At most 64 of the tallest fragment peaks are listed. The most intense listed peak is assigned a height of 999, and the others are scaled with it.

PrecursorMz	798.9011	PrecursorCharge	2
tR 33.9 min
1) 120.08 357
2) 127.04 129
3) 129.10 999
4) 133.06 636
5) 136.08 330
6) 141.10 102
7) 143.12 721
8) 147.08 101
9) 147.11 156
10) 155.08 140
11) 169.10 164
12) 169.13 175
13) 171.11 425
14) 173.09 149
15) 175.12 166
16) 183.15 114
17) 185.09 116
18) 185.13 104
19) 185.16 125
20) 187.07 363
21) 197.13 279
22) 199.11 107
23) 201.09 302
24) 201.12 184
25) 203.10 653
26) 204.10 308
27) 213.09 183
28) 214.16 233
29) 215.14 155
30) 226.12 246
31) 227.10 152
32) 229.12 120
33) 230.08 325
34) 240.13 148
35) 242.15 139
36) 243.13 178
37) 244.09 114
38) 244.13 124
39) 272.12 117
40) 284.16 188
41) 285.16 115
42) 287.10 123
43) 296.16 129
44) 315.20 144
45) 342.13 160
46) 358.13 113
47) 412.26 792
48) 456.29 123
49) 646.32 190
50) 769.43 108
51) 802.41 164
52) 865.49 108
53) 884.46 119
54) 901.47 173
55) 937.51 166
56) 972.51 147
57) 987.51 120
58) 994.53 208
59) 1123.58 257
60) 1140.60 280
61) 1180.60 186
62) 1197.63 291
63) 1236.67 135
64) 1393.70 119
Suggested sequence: AVNDGPAAVREALEAN - firm
Precursor mass error: -1.7 ppm; Backbone bonds with an ion: 9 of 15; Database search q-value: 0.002; Residues the ladder does not order: A1-V2, P6-A7, R10-E14
Assigned peaks: y1 at 133.06; a2 at 143.12; b2 at 171.11; y2-NH3 at 187.07; y2 at 204.10; internal GPA at 226.12; internal PAA at 240.13; internal AAV at 242.15; b3 at 285.16; internal NDG at 287.10; y7 at 802.41; y8 at 901.47; y9 at 972.51; y11-NH3 at 1123.58; y11 at 1140.60; y12-NH3 at 1180.60; y12 at 1197.63; b14 at 1393.70

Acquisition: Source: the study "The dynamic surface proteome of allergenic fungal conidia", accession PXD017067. Conditions of this sample: organism: Alternaria alternata; material: resting conidia. Peptides were generated by digestion with trypsin. For these measurements the instrument was Q Exactive.